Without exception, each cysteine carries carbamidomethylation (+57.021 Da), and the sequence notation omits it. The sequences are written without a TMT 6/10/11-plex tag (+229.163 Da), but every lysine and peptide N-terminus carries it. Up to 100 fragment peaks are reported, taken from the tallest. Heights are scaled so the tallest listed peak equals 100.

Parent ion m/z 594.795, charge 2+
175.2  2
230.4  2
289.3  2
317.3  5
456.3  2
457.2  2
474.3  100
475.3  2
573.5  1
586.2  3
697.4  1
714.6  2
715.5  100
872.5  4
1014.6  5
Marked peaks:
175.2,y_1
289.3,a_1
317.3,b_1
456.3,y_4-H2O
457.2,y_4-NH3
474.3,y_4
475.3,y_4 iso1
697.4,b_4-H2O
715.5,b_4
872.5,y_7
1014.6,b_7
First choice: SPWDPSDR (confidence 90%)
Calculated mass: 1187.5774 Da; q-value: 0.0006; Protein: Natriuretic peptides A (Nppa, P05125); Organism: Mus musculus; Measured neutral mass: 1187.575 Da; Residues the ladder does not order: P2-D4, P5-D7

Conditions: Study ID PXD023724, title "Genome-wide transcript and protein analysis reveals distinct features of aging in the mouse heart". The sample was obtained from Mus musculus. Experimental condition: strain: Diversity Outbred; material: heart; mixed in run: 10 mice of ages 6, 12 and 18 months, both sexes. Proteins were subjected to digestion with trypsin. MS/MS on Orbitrap Fusion, fragmentation by CID. The fragment scans are low resolution (about ±0.5 m/z).